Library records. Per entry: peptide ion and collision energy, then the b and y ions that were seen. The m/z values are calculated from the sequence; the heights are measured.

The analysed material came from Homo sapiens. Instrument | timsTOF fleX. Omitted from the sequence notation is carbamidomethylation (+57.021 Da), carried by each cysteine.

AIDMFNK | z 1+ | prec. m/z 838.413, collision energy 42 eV
[261.16,648] "y2"
[300.16,1000] "b3"
[408.22,473] "y3"
[431.20,257] "b4"
[539.26,324] "y4"
[578.26,385] "b5"
[654.29,432] "y5"
[692.31,243] "b6"

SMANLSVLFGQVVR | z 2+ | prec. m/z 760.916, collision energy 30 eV
[274.19,181] "y2"
[373.26,368] "y3"
[404.16,424] "b4"
[501.31,417] "y4"
[517.24,792] "b5"
[558.34,431] "y5"
[703.34,326] "b7"
[705.40,479] "y6"
[816.43,778] "b8"
[818.49,1000] "y7"
[917.56,847] "y8"
[963.50,62] "b9"
[1004.59,542] "y9"
[1020.52,243] "b10"
[1117.67,590] "y10"
[1148.58,69] "b11"
[1231.72,62] "y11"
[1247.65,493] "b12"

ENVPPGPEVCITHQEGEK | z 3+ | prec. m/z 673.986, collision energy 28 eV
[244.09,779] "b2"
[713.84,734] "y12(2+)"
[790.87,628] "y14(2+)"
[839.40,1000] "y15(2+)"
[888.93,549] "y16(2+)"
[941.47,168] "y8"

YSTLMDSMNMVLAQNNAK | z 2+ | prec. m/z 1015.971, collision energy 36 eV
[218.15,859] "y2"
[332.19,533] "y3"
[446.24,707] "y4"
[465.23,533] "b4"
[574.29,500] "y5"
[596.27,533] "b5"
[645.33,783] "y6"
[711.30,543] "b6"
[758.42,370] "y7"
[857.48,207] "y8"
[929.37,478] "b8"
[988.52,326] "y9"
[1043.42,435] "b9"
[1102.57,207] "y10"
[1174.46,402] "b10"
[1233.61,1000] "y11"
[1273.53,685] "b11"
[1320.64,543] "y12"
[1386.61,728] "b12"
[1435.67,576] "y13"

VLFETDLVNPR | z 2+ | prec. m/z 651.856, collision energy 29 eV
[272.17,159] "y2"
[386.21,476] "y3"
[598.37,873] "y5"
[705.35,778] "b6"
[713.39,381] "y6"
[814.44,1000] "y7"
[818.43,683] "b7"
[943.48,651] "y8"
[1090.55,714] "y9"

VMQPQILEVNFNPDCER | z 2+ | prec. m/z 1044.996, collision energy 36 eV
[359.17,433] "b3"
[579.22,950] "y4"
[584.29,467] "b5"
[676.27,775] "y5"
[697.37,208] "b6"
[790.31,283] "y6"
[810.45,475] "b7"
[937.38,533] "y7"
[939.50,1000] "b8"
[1038.57,308] "b9"
[1051.43,92] "y8"
[1150.49,83] "y9"
[1152.61,417] "b10"
[1279.54,217] "y10"

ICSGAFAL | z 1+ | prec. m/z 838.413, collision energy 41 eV
[274.12,611] "b2"
[350.21,373] "y3"
[361.15,476] "b3"
[418.18,468] "b4"
[478.27,524] "y5"
[489.21,516] "b5"
[565.30,1000] "y6"
[636.28,556] "b6"
[707.32,937] "b7"
[725.33,643] "y7"

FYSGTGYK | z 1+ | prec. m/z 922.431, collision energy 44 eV
[367.20,626] "y3"
[525.27,1000] "y5"
[612.30,680] "y6"
[613.26,787] "b6"
[776.33,840] "b7"